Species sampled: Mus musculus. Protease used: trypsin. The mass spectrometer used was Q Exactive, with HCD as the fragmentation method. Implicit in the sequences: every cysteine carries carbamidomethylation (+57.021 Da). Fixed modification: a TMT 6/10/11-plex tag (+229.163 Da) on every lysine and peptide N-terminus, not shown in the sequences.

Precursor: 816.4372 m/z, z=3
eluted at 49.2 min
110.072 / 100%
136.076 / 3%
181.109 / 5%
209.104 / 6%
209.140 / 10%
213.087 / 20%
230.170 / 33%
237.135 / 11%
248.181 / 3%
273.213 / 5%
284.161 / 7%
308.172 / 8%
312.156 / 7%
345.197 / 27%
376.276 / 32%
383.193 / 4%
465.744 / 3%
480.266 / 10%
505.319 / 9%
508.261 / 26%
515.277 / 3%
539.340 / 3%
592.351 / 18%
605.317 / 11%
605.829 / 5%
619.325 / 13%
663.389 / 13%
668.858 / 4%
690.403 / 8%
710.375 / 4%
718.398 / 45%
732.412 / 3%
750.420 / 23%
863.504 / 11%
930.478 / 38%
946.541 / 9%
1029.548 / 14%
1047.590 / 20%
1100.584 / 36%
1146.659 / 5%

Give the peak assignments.
110.072	imm. H
136.076	imm. Y
181.109	int. AH-CO
209.104	int. AH
209.140	int. HV-CO
213.087	int. PD
230.170	intact tag
237.135	int. HV
308.172	int. VAH
312.156	int. PDV
345.197	b1
376.276	y1
383.193	int. PDVA
480.266	a2
505.319	y2
508.261	b2
592.351	y3
605.317	b3
605.829	y9 2+
619.325	b9 2+
663.389	y4
668.858	b10 2+
690.403	a4
710.375	b11-H2O 2+
718.398	b4
732.412	y5-H2O
750.420	y5
863.504	y6
930.478	b6
946.541	y7-CH4SO
1029.548	b7
1047.590	y8-CH4SO
1100.584	b8
1146.659	y9-CH4SO

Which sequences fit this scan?
#1 DYPLPDVAHVTM[Oxidation]LSASQ[Deamidated]K, probability 99%